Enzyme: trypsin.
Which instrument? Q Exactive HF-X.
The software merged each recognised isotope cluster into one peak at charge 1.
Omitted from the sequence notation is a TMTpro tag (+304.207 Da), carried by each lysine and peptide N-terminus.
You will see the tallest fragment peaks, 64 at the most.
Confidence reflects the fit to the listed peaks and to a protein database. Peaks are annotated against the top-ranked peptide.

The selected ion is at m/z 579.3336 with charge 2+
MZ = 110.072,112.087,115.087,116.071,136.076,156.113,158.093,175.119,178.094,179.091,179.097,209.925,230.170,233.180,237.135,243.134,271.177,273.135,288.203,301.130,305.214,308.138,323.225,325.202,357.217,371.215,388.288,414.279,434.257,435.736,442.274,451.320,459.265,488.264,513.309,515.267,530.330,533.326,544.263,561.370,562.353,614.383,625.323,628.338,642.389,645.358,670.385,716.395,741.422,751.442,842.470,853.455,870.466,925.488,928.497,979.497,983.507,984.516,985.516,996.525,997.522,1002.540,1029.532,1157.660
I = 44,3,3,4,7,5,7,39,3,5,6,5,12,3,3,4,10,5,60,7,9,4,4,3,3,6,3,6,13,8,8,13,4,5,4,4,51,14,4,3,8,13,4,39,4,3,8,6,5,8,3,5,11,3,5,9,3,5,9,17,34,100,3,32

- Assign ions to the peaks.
  175.12  y1 +R
288.20  y2 +I
530.33  y4 +LE
645.36  y5 +D
716.40  y6 +A
442.27  b1 +H
513.31  b2 +A
628.34  b3 +D
741.42  b4 +L
371.22  b4++
870.47  b5 +E
435.74  b5++
158.09  y1-NH3
271.18  y2-NH3
414.28  a1
842.47  a5
1157.66  parent
243.13  internal LE
110.07  imm H
112.09  imm R-NH3
305.21  whole tag

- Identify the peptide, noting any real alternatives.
  HADLEIR, probability 95%